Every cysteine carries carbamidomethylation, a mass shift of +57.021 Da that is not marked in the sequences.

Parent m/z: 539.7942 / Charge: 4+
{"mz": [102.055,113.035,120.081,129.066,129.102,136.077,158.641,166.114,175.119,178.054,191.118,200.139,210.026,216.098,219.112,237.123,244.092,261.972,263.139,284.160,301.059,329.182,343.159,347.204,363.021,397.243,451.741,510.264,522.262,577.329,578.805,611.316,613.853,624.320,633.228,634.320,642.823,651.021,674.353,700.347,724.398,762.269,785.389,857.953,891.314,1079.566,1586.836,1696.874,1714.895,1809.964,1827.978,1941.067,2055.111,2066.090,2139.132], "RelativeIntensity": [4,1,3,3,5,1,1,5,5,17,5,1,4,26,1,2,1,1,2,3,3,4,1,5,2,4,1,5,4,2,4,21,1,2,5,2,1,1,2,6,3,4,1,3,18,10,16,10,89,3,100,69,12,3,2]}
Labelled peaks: immonium E 102.06 | y2++ 166.11 | y1+ 175.12 | b2+ 216.10 | b3+ 329.18 | y8++ 451.74 | y15++ 857.95 | y14+ 1586.84 | y15+ 1714.90 | y16-H2O+ 1809.96 | y16+ 1827.98 | y17+ 1941.07 | y18+ 2055.11
Peptide candidates:
#1 TNIIQAQTRVEAAQATERR (0.99)
Modified residues: none | Elemental formula: C88H154N32O31 | Theoretical neutral mass: 2155.1458 Da | Matched intensity: 66% | Backbone bonds with an ion: 8 of 18 | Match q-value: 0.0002

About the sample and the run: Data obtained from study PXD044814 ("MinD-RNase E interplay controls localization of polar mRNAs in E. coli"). Origin (species): Escherichia coli. The sample: strain: chi1488 (minicell-producing); material: minicells (cell poles); extract: anti-GFP pull-down of MS2-GFP-bound RNA, on-bead tryptic digest. For digestion, trypsin was used. The measurements were made on Q Exactive Plus. Fragments with a clear isotope pattern were recalculated as singly charged ions.